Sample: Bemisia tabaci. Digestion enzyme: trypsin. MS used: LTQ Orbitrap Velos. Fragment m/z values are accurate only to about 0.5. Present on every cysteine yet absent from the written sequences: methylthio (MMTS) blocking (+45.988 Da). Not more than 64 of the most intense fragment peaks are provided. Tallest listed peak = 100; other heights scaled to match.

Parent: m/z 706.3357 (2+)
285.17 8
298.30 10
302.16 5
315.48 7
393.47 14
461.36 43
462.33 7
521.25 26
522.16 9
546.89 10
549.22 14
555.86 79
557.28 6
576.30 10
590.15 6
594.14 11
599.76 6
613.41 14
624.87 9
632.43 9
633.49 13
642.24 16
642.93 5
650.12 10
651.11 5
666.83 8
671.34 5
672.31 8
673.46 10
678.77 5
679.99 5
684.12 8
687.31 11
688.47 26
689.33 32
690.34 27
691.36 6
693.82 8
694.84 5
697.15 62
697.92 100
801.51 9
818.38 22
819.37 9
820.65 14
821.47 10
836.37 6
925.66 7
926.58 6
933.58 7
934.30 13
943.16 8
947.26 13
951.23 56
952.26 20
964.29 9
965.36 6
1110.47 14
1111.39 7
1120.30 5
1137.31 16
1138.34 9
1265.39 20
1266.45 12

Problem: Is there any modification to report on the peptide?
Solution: No, there is none to report.

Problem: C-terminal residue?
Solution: Lysine (K)

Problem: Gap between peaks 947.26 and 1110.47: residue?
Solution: The gap amounts to 163.21; the matching residue is tyrosine (Y) at residue mass 163.06.

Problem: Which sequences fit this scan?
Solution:
#1 WDYEKNDWKK (firm)

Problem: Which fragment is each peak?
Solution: [(555.86, "y8++"), (697.15, "p-H2O++"), (951.23, "b7"), (461.36, "y3"), (818.38, "y6"), (952.26, "b7 isotope"), (1265.39, "b9"), (1137.31, "b8"), (613.41, "y9++"), (1110.47, "y8"), (633.49, "b9++"), (934.30, "b7-NH3"), (947.26, "y7"), (1266.45, "b9 isotope"), (594.14, "b4"), (546.89, "y8-H2O++"), (576.30, "y4"), (819.37, "y6 isotope"), (1138.34, "b8 isotope"), (672.31, "y5-H2O"), (1111.39, "y8 isotope"), (462.33, "y3 isotope"), (836.37, "b6"), (1120.30, "b8-NH3"), (302.16, "b2")]

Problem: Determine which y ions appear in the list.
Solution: y3, y4, y6, y7, y8 and y9.

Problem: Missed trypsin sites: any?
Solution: n = 2; after K5 and K9.

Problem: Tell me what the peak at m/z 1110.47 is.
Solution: m/z 1110.47 is labelled y8, which refers to the last 8 residues (YEKNDWKK), charge 1+.

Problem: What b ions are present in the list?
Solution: b2, b4, b6, b7, b8 and b9.